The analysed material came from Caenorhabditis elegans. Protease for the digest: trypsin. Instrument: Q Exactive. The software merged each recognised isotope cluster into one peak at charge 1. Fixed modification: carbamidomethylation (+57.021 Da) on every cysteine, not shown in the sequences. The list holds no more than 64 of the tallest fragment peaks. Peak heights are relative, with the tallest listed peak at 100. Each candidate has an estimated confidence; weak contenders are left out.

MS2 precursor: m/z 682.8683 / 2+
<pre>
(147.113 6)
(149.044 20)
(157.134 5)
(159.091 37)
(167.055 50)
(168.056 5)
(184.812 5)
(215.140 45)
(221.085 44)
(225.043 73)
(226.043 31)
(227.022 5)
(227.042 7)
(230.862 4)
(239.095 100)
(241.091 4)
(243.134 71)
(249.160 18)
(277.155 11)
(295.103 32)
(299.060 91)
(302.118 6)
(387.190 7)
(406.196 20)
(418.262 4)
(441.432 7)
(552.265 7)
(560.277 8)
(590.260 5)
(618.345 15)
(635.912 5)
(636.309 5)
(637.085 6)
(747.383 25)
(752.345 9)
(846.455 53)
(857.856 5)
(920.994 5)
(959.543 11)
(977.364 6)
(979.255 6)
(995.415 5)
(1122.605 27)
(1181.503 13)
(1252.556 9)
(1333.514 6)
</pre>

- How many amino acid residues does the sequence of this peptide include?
  11 residues in total.

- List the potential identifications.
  {"LEYIVETEQLK": "99%"}

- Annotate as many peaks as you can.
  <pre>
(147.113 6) y(1)
(149.044 20) ?
(157.134 5) ?
(159.091 37) ?
(167.055 50) ?
(168.056 5) ?
(184.812 5) ?
(215.140 45) a(2)
(221.085 44) ?
(225.043 73) ?
(226.043 31) ?
(227.022 5) ?
(227.042 7) ?
(230.862 4) ?
(239.095 100) ?
(241.091 4) ?
(243.134 71) b(2)
(249.160 18) ?
(277.155 11) ?
(295.103 32) ?
(299.060 91) ?
(302.118 6) ?
(387.190 7) ?
(406.196 20) b(3)
(418.262 4) ?
(441.432 7) ?
(552.265 7) ?
(560.277 8) ?
(590.260 5) ?
(618.345 15) b(5)
(635.912 5) ?
(636.309 5) ?
(637.085 6) ?
(747.383 25) b(6)
(752.345 9) ?
(846.455 53) y(7)
(857.856 5) ?
(920.994 5) ?
(959.543 11) y(8)
(977.364 6) ?
(979.255 6) ?
(995.415 5) ?
(1122.605 27) y(9)
(1181.503 13) ?
(1252.556 9) ?
(1333.514 6) ?
</pre>

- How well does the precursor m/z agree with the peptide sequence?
  theoretical_mz=682.8690; error=-1.1 ppm.

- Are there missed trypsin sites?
  The peptide contains none.

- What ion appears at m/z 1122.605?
  The peak at m/z 1122.605 is the ion y(9), which here means the last 9 residues (YIVETEQLK), charge 1+.